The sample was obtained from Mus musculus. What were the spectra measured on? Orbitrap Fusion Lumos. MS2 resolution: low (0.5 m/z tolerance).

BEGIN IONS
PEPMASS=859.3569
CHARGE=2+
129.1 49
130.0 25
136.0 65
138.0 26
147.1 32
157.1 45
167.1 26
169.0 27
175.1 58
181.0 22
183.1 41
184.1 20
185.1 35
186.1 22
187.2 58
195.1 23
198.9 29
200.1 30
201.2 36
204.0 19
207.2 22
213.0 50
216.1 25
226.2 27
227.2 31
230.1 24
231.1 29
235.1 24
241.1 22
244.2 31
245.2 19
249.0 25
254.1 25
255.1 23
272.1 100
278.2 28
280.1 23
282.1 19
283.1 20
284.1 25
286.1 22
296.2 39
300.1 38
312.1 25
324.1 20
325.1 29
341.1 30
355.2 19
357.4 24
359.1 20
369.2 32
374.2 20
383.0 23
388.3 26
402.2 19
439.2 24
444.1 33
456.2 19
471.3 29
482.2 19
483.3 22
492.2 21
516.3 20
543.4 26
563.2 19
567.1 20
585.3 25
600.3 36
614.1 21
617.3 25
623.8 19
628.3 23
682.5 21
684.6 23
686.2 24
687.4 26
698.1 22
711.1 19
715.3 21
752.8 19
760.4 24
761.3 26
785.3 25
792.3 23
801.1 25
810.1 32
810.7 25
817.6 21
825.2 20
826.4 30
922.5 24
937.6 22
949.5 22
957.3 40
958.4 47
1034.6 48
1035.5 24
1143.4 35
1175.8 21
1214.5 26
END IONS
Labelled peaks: {"136.0": "imm. Y", "157.1": "y(1)-H2O", "175.1": "y(1)", "183.1": "b(2)-H2O", "201.2": "b(2)", "254.1": "y(2)-H2O", "272.1": "y(2)", "286.1": "a(3)", "296.2": "b(3)-H2O", "341.1": "y(3)-H3PO4", "439.2": "y(3)", "456.2": "y(4)-H3PO4", "471.3": "y(8)++", "563.2": "a(5)", "600.3": "y(6)-H3PO4", "698.1": "y(6)", "715.3": "y(7)-H3PO4", "958.4": "y(9)-H3PO4", "1143.4": "y(11)-H3PO4"}
Proposed sequence: VTLYNADQDGSDS(ph)PR [strong, 95%]
Modified residues: phosphorylation on S13
Elemental formula: C67H105N20O31P
Share of listed intensity explained: 25%
From protein: Forkhead box protein J3 (Foxj3, Q8BUR3)
Protein positions: 211-225
Neutral mass: 1716.699 Da